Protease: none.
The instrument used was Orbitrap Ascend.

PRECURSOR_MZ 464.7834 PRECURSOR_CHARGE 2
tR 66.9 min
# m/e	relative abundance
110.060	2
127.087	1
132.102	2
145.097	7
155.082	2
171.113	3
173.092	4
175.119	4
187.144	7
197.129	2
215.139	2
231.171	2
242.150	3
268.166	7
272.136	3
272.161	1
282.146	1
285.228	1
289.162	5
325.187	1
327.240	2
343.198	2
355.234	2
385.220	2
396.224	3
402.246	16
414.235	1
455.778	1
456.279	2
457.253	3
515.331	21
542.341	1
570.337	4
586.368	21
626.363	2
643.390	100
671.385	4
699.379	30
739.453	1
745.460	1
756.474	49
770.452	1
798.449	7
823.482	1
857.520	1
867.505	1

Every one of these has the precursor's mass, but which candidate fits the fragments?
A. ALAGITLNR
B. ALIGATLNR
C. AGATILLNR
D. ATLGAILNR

Candidate D, ATLGAILNR. For the b and y ions, the match counts are 4 for A, 5 for B, 6 for C and 11 for D.

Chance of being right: 99%
Assigned peaks:
| m/z | ion |
|---|---|
| 145.097 | a2+ |
| 155.082 | b2-H2O+ |
| 171.113 | int. LG |
| 173.092 | b2+ |
| 175.119 | y1+ |
| 187.144 | int. TL-CO |
| 197.129 | int. TL-H2O |
| 215.139 | int. TL |
| 242.150 | int. LGA |
| 268.166 | b3-H2O+ |
| 272.136 | y2-NH3+ |
| 272.161 | int. TLG |
| 289.162 | y2+ |
| 325.187 | b4-H2O+ |
| 343.198 | b4+ |
| 355.234 | int. LGAI |
| 385.220 | y3-NH3+ |
| 396.224 | b5-H2O+ |
| 402.246 | y3+ |
| 414.235 | b5+ |
| 455.778 | p-H2O++ |
| 515.331 | y4+ |
| 586.368 | y5+ |
| 626.363 | y6-NH3+ |
| 643.390 | y6+ |
| 739.453 | y7-NH3+ |
| 756.474 | y7+ |
| 857.520 | y8+ |
Probably mixed in: RVSGGLEVL, charge 2, m/z 465.28; its peaks: y1+ 132.102, y2+ 231.171, b5+ 457.253, b6+ 570.337, b7+ 699.379, b8+ 798.449